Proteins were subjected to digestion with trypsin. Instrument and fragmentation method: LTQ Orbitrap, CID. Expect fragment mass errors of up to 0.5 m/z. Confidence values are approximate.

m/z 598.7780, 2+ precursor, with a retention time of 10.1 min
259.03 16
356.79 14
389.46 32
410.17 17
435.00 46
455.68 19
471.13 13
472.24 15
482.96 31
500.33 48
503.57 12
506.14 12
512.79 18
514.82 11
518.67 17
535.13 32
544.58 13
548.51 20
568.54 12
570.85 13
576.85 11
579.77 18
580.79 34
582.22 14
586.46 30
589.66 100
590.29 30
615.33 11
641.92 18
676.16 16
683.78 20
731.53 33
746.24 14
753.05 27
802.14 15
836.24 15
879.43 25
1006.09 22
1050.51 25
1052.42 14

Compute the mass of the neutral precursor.
1195.541 Da. Working: subtract the proton mass 1.00728 from the m/z, then multiply by 2.

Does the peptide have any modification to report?
Yes: carbamidomethylation on C9.

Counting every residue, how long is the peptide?
It contains 11 residues.

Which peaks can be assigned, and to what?
y_4 435.00 | y_5 582.22 | y_7 753.05 | y_9^2+ 512.79 | b_6 615.33 | b_8^2+ 410.17 | b_8-NH3 802.14 | prec-H2O^2+ 589.66

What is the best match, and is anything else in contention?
{"TADRNGFGC[Carbamidomethyl]AK": 0.99}

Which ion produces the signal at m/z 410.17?
The signal at m/z 410.17 corresponds to b_8^2+, namely the first 8 residues (TADRNGFG), charge 2+.

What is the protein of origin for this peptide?
UPF0210 protein C8U37_111108 (C8U37_111108, A0A2T5IJL5), residues 176 to 186.